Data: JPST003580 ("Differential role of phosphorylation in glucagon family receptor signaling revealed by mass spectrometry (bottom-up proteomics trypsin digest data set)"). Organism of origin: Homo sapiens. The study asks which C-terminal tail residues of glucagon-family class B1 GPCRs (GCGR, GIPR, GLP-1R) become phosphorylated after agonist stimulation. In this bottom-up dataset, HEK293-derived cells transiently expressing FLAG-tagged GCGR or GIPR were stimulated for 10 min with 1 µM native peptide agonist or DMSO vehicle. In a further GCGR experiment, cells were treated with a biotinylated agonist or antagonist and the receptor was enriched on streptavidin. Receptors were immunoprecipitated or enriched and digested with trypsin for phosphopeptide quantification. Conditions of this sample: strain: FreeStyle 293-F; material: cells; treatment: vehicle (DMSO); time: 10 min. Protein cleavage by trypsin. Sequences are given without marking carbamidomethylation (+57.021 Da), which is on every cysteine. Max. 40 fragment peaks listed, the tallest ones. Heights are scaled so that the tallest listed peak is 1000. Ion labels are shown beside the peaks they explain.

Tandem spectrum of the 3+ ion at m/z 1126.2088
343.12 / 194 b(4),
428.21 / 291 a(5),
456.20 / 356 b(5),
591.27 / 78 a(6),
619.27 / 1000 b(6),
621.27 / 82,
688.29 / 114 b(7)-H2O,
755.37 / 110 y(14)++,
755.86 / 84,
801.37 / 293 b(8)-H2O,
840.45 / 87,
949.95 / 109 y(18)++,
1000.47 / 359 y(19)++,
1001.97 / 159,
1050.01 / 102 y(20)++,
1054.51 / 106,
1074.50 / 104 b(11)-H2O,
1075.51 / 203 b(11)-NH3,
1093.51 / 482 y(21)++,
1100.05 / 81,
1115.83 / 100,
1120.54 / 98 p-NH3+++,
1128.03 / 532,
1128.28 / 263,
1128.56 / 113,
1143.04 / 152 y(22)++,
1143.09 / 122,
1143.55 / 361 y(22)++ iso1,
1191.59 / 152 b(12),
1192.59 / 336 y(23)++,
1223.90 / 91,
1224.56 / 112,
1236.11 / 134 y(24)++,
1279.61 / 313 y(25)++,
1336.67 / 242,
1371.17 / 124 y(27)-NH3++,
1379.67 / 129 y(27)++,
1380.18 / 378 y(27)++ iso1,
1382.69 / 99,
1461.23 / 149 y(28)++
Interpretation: [Gln->pyro-Glu]-QSSGLYSLSSVVSVTSSSQPVTCNVAHPATNTK
Match probability: 90%
Other possibilities: n/a
Mods: cyclisation to pyroglutamate on the N-terminus
Formula: C142H230N40O53S
Calculated monoisotopic mass: 3375.6253 Da
Error: -6.1 ppm